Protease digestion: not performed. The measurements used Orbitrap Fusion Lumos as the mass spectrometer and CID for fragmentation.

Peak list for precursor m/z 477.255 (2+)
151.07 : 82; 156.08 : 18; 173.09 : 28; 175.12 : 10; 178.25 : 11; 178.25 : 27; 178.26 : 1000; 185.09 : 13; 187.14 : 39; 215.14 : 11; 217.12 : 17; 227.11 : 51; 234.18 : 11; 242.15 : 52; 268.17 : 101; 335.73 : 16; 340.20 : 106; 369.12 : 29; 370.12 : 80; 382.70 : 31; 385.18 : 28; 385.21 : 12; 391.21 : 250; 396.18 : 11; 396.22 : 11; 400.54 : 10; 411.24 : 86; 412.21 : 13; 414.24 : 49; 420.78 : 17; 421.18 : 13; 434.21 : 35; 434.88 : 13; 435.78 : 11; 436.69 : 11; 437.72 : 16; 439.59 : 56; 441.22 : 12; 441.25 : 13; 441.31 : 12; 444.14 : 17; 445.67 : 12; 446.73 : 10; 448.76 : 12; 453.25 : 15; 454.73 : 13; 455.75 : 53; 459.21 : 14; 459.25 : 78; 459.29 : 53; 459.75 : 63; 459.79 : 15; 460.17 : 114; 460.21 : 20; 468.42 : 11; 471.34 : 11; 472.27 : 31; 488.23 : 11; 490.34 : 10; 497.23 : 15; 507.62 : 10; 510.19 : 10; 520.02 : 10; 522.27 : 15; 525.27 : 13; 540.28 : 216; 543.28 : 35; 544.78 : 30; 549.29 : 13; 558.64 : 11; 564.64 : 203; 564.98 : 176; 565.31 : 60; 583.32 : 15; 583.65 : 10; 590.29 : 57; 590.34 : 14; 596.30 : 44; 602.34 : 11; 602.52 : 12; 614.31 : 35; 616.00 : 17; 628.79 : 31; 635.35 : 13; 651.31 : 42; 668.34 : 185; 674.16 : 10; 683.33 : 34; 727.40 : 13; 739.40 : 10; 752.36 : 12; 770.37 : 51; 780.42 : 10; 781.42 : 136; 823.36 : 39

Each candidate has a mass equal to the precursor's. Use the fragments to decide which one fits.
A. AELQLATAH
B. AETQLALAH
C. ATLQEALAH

The answer is C. The matched b and y ions number 3 for A, 7 for B and 13 for C.

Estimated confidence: 0.99
Annotated peaks: 156.08 y(1); 173.09 b(2); 227.11 y(2); 268.17 b(3)-H2O; 340.20 y(3); 382.70 y(7)-NH3^2; 385.21 internal EALA; 391.21 y(7)^2; 396.22 b(4)-H2O; 411.24 y(4); 414.24 b(4); 522.27 y(5)-H2O; 525.27 b(5)-H2O; 540.28 y(5); 543.28 b(5); 596.30 b(6)-H2O; 614.31 b(6); 651.31 y(6)-NH3; 668.34 y(6); 727.40 b(7); 780.42 b(8)-H2O; 781.42 y(7)